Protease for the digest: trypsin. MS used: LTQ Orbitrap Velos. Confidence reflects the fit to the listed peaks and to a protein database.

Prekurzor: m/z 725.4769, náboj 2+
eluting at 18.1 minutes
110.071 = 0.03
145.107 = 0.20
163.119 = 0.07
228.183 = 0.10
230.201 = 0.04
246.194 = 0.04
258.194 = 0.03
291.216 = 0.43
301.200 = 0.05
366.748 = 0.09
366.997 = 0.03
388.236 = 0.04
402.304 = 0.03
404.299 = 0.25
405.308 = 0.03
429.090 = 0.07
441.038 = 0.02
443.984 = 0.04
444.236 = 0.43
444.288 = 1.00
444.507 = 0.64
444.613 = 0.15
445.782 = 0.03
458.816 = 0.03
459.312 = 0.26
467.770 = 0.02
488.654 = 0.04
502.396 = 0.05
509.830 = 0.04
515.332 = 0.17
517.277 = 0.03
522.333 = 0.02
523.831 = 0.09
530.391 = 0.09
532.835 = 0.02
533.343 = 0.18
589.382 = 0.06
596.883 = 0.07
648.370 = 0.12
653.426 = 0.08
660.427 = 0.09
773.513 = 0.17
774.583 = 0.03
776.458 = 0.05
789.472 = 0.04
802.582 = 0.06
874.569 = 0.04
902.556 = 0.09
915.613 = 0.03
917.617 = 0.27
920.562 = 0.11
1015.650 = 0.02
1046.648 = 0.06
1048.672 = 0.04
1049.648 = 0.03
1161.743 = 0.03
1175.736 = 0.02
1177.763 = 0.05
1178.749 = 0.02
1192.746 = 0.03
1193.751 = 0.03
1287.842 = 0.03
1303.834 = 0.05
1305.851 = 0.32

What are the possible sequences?
[+144.1021]-IK[+144.1021]K[+144.1021]DELK[+144.1021] (confidence 99%)

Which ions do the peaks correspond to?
[(230.201, "a1"), (258.194, "b1"), (291.216, "y1"), (404.299, "y2"), (459.312, "b4(2+)"), (502.396, "a2"), (515.332, "y3-18"), (517.277, "internal K[+144.1021]DE"), (523.831, "b5(2+)"), (530.391, "b2"), (533.343, "y3"), (596.883, "y6(2+)"), (648.370, "y4"), (660.427, "internal K[+144.1021]K[+144.1021]D"), (774.583, "a3"), (789.472, "internal K[+144.1021]K[+144.1021]DE"), (802.582, "b3"), (902.556, "y5-18"), (917.617, "b4"), (920.562, "y5"), (1046.648, "b5"), (1175.736, "y6-17"), (1192.746, "y6"), (1193.751, "y6 isotope")]

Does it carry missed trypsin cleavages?
2, C-terminal to K2 and K3.